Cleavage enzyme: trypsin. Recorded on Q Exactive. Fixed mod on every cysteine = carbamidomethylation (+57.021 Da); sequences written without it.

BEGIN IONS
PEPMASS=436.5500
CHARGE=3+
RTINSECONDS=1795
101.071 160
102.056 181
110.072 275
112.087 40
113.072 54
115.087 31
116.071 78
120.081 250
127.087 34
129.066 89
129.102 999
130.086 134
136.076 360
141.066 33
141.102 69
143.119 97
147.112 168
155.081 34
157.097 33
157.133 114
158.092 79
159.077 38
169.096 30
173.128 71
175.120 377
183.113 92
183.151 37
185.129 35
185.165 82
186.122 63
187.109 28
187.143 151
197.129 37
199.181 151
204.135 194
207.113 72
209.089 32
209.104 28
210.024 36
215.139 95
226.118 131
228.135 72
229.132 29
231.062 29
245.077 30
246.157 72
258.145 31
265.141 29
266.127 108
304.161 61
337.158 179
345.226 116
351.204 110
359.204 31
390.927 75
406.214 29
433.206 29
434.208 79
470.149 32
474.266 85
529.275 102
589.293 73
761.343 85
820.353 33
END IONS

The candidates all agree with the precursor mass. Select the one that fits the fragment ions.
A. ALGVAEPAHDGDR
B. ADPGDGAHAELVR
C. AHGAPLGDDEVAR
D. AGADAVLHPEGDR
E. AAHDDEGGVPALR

Candidate C: AHGAPLGDDEVAR. b and y ions matched to peaks: 2 for A, 1 for B, 10 for C, 2 for D and 1 for E.

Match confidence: 99%
Peak identities: y1 175.120; immonium H 110.072; immonium E 102.056; b4 337.158; int. GAP 226.118; y3 345.226; b3 266.127; y7 761.343; y4 474.266; b5 434.208; y1-NH3 158.092; y5 589.293; y2 246.157; immonium R-NH3 112.087; y2-NH3 229.132; b2 209.104